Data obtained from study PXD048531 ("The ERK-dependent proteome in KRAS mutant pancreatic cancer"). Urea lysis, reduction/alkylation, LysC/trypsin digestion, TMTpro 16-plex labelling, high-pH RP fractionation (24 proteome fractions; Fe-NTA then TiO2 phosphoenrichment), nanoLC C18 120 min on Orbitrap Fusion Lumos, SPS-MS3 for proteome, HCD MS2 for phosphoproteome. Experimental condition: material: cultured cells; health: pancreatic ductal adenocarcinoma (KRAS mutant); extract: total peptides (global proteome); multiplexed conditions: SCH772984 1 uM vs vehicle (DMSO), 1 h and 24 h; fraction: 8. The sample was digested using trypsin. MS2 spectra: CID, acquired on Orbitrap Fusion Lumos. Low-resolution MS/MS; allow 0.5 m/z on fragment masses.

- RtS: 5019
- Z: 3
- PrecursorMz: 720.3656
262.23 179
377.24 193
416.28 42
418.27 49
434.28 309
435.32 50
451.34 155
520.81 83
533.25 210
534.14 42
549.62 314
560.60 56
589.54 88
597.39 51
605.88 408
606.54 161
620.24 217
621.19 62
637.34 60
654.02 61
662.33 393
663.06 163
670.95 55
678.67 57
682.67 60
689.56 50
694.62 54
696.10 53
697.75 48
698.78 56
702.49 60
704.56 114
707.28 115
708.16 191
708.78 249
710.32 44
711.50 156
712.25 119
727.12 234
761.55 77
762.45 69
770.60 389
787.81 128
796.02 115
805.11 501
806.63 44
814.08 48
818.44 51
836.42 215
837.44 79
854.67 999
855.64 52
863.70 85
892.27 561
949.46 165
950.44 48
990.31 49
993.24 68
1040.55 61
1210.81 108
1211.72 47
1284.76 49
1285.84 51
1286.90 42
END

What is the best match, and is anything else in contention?
(tmtpro)-YEESNLGLLESSVGDSR [high]

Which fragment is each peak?
262.23 (y2+); 377.24 (y3+); 434.28 (y4+); 533.25 (y5+); 620.24 (y6+); 707.28 (y7+); 836.42 (y8+); 949.46 (y9+); 560.60 (y11++); 597.39 (b2+); 1040.55 (b6+); 520.81 (b6++); 605.88 (b8++); 662.33 (b9++); 727.12 (b10++); 770.60 (b11++); 814.08 (b12++); 863.70 (b13++); 892.27 (b14++); 993.24 (b16++); 416.28 (y4-H2O+); 761.55 (b11-H2O++); 805.11 (b12-H2O++); 854.67 (b13-H2O++); 435.32 (y4+ iso1); 534.14 (y5+ iso1); 621.19 (y6+ iso1); 950.44 (y9+ iso1)

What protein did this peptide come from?
Actin-histidine N-methyltransferase (SETD3, Q86TU7), residues 502 to 518.